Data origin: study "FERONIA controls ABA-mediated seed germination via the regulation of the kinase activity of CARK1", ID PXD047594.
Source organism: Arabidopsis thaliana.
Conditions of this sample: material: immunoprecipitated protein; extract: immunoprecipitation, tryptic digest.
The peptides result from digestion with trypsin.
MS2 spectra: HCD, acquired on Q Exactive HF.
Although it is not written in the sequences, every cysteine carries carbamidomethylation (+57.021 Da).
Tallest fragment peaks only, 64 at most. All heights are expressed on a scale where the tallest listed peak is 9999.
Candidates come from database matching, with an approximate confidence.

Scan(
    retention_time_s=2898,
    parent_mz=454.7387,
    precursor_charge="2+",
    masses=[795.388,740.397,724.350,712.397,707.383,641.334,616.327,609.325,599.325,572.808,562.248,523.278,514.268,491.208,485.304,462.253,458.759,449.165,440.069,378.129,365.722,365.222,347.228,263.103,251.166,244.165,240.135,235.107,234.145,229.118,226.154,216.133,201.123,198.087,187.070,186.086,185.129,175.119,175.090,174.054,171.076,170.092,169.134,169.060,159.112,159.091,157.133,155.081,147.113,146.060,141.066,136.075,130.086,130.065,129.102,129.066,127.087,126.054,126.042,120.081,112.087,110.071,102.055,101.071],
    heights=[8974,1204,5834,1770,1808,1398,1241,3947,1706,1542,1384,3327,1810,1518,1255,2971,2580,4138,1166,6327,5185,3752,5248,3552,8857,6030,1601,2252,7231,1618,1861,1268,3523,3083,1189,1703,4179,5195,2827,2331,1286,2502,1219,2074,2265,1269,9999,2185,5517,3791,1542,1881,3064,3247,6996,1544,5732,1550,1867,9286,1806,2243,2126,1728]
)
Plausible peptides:
1. DIADFISK [0.98]
Mass error: -2.5 ppm; From protein: Disease resistance protein RPP13 variant (RPP13, Q1KN37); Residues: 593-600; Neutral mass: 907.463 Da; Residues the ladder does not order: D1-I2, D4-F5
Ion assignments:
y1: 147.113
y2: 234.145
y3: 347.228
y5: 609.325
b2: 229.118
b5: 562.248
y1-H2O: 129.102
y1-NH3: 130.086
y2-H2O: 216.133
a2: 201.123
imm(F): 120.081